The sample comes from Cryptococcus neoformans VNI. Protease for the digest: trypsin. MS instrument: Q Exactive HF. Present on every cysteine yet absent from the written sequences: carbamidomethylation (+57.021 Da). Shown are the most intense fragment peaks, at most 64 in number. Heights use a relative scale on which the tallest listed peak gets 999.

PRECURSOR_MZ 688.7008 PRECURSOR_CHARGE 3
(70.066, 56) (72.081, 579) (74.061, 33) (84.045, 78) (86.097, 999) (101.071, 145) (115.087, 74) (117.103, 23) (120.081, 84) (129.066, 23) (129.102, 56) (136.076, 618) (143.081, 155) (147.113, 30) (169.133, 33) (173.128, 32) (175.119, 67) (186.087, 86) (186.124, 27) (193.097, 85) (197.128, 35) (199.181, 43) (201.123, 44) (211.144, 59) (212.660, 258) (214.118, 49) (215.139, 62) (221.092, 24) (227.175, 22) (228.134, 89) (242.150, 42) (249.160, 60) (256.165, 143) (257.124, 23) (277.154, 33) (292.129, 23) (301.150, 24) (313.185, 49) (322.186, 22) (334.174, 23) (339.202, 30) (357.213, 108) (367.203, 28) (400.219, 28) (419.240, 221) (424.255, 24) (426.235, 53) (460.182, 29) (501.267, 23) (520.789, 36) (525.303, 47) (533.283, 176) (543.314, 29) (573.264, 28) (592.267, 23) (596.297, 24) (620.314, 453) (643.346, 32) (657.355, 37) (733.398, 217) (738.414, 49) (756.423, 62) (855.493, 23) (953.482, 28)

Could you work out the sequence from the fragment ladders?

From precursor m/z 688.7008 and charge 3+, the neutral mass comes to 2063.081 Da.

y ladder (C-terminus first), start = water + proton (19.018):
y1 175.119: +156.101 = R
y2 322.186: +147.067 = F
y3 419.240: +97.054 = P
y4 533.283: +114.043 = N
y5 620.314: +87.031 = S
y6 733.398: +113.084 = L/I
y8 953.482: +220.084 = a gap that may be G + Y (this step gives no order)
Difference between MH+ and the last y ion: 1110.61 = a gap that this step does not resolve

The b ions, taken from the N-terminus, build up from a proton (1.007):
b2 143.081: +142.074 = possibly A + A
b3 256.165: +113.084 = L/I
b4 357.213: +101.048 = T
b6 543.314: +186.101 = a gap that may be S + V (this step gives no order)
b7 657.355: +114.041 = N
b8 756.423: +99.068 = V
b9 855.493: +99.070 = V

The complement of y 953.482 lies 256.12 from b 855.493: possibly Q + Q

So far the sequence reads [142.074 Da]LT[186.101 Da]NVV[256.12 Da][220.084 Da]LSNPFR, with masses in place of the unread parts. I and L are not distinguished.

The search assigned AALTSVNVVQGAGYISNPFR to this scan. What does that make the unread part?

AA weighs 142.074, for the gap of 142.074.
SV weighs 186.100, for the gap of 186.101.
QGA weighs 256.117, for the gap of 256.12.
GY weighs 220.085, for the gap of 220.084.
The whole peptide comes to 2063.080 Da, against 2063.081 measured.

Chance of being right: 99%
Fragment annotation: 70.066 immonium P | 72.081 immonium V | 74.061 immonium T | 84.045 immonium Q-NH3 | 86.097 immonium L/I | 101.071 immonium Q | 115.087 a2 | 120.081 immonium F | 129.066 internal GA | 136.076 immonium Y | 143.081 b2 | 173.128 internal IS-CO | 175.119 y1 | 186.087 internal QG | 186.124 internal VN-CO | 193.097 internal GY-CO | 197.128 internal LT-H2O | 201.123 internal IS | 214.118 internal VN | 215.139 internal LT | 221.092 internal GY | 228.134 internal VQ | 249.160 internal YI-CO | 256.165 b3 | 257.124 internal QGA | 277.154 internal YI | 292.129 internal AGY | 301.150 internal SVN | 313.185 internal VNV | 322.186 y2 | 334.174 internal GYI | 339.202 b4-H2O | 357.213 b4 | 367.203 y6++ | 400.219 internal SVNV | 419.240 y3 | 426.235 b5-H2O | 525.303 b6-H2O | 533.283 y4 | 543.314 b6 | 596.297 y11-H2O++ | 620.314 y5 | 657.355 b7 | 733.398 y6 | 738.414 b8-H2O | 756.423 b8 | 855.493 b9 | 953.482 y8